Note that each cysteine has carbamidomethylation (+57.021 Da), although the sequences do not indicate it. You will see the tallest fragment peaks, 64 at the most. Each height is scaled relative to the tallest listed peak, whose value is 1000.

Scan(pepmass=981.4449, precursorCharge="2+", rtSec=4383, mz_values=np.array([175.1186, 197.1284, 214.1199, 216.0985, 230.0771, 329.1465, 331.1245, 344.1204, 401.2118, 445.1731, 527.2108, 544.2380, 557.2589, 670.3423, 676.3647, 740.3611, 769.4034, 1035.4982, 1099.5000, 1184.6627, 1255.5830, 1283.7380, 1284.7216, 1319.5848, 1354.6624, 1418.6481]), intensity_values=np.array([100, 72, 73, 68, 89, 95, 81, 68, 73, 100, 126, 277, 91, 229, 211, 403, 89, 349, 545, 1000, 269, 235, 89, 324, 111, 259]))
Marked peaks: 740.3611 y6 | 1099.5000 y9 +PMM | 216.0985 b2 +TN | 331.1245 b3 +D | 445.1731 b4 +N | 544.2380 b5 +V | 1319.5848 b12 | 1418.6481 b13 +V | 676.3647 y6-64 | 1035.4982 y9-64 | 1255.5830 y11-64 | 1354.6624 y12-64 | 527.2108 b5-17 | 197.1284 int(PV) | 214.1199 int(NV) | 230.0771 int(ND) | 329.1465 int(DNV) | 344.1204 int(NDN)
Leading candidate: TNDNVVGYPMMPVYM(+15.99)SK (leaning); alternatively TNDNVVGYPMM(+15.99)PVYMSK (doubtful); alternatively TNDNVVGYPM(+15.99)MPVYMSK (doubtful)
Positional isomers that this scan does not fully resolve.
Observed mass: 1960.875 Da

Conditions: Species: Microbacterium sp. Sample details: strain: HG3. The proteins were cleaved with trypsin. The mass spectrometer used for acquisition was Q Exactive HF.